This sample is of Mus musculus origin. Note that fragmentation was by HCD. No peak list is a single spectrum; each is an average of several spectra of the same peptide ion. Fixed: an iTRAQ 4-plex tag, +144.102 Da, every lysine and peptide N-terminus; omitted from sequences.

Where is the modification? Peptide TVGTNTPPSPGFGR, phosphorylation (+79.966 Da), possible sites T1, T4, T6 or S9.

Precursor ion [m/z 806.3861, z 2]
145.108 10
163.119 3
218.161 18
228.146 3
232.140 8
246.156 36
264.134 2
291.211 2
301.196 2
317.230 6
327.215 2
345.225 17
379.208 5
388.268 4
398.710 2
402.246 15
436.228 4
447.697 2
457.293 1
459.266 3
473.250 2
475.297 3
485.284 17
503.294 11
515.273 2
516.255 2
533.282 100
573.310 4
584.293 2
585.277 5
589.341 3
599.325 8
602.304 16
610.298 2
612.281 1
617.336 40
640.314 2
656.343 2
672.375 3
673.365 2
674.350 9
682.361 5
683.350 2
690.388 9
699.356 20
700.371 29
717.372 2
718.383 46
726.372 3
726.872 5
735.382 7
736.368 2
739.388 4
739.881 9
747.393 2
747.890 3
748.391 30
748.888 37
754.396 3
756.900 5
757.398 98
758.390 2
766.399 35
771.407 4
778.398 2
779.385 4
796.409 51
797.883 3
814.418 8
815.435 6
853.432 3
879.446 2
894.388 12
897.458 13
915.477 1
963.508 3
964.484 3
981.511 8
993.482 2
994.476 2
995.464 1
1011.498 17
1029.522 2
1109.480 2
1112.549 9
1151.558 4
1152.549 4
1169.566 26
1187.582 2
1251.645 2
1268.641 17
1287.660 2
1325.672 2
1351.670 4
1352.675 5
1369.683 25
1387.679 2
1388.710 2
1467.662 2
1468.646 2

The modification is on S9: TVGTNTPPS(+79.97)PGFGR. Take b6 at 718.383, b7 at 815.435 and y8 at 894.388: this evidence fits S9 and not T6. When tested against b5 at 617.336, b6 at 718.383 and y8 at 894.388, the placement at S9 holds and the placement at T4 does not. S9 accounts for b1 at 246.156, b5 at 617.336 and b6 at 718.383, which T1 cannot do.

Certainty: 99%
Identified fragments: 533.282: y5 | 757.398: parent-98^2 | 796.409: y8-98 | 718.383: b6 | 617.336: b5 | 246.156: b1 | 700.371: b6-18 | 1169.566: y12-98 | 699.356: y7-98 | 218.161: a1 | 1011.498: y10-98 | 1268.641: y13-98 | 345.225: b2 | 485.284: b4-18 | 602.304: y6-98 | 402.246: b3 | 897.458: y9-98 | 894.388: y8 | 503.294: b4 | 145.108: intact tag | 690.388: a6 | 1112.549: y11-98 | 599.325: b5-18 | 981.511: b9-98 | 232.140: y2 | 815.435: b7 | 317.230: a2 | 379.208: y3 | 436.228: y4 | 589.341: a5 | 475.297: a4 | 327.215: b2-18 | 398.710: y8-98^2 | 516.255: y5-17 | 447.697: y8^2 | 1109.480: y10